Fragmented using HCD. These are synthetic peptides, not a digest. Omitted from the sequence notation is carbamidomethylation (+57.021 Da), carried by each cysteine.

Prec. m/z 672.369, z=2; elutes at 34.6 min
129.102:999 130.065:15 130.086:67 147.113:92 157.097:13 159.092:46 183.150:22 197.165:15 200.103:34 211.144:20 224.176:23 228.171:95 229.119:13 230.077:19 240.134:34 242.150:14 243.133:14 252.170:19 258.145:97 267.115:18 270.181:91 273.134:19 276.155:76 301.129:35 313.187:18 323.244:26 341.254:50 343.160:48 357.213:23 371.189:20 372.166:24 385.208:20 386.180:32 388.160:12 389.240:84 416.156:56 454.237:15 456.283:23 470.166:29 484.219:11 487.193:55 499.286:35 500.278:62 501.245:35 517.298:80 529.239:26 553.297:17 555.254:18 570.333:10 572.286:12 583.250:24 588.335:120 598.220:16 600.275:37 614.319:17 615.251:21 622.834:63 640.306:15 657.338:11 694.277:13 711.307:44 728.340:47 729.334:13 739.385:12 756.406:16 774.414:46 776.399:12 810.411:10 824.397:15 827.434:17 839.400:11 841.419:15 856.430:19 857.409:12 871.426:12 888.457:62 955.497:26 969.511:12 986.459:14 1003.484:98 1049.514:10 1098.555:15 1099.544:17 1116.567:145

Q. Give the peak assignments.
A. 129.102: y1-H2O+, 1116.567: y9+, 588.335: y5+, 1003.484: y8+, 258.145: y2-H2O+, 228.171: b2+, 147.113: y1+, 389.240: y3+, 517.298: y4+, 276.155: y2+, 130.086: y1-NH3+, 622.834: y10++, 888.457: y7+, 416.156: internal DNW, 487.193: internal DNWA, 341.254: b3+, 343.160: internal LDN, 774.414: y6+, 159.092: Imm-W, 301.129: internal NW, 499.286: y4-H2O+, 200.103: internal AQ, 386.180: internal WAQ, 529.239: internal LDNW, 955.497: b8+, 323.244: b3-H2O+, 372.166: internal NWA, 357.213: internal KLD, 456.283: b4+, 211.144: b2-NH3+, 230.077: internal DN, 273.134: internal NW-CO, 313.187: internal AQL, 553.297: b5-NH3+, 614.319: y10-NH3++, 1099.544: y9-NH3+, 827.434: b7+, 756.406: b6+, 1098.555: y9-H2O+, 242.150: internal QL, 986.459: y8-NH3+, 243.133: internal LE, 229.119: internal LD, 871.426: y7-NH3+, 810.411: b7-NH3+

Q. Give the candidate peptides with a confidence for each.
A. VKLDNWAQLEK (prob. 99%)

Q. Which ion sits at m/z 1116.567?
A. The ion y9+ accounts for m/z 1116.567: the last 9 residues (LDNWAQLEK), charge 1+.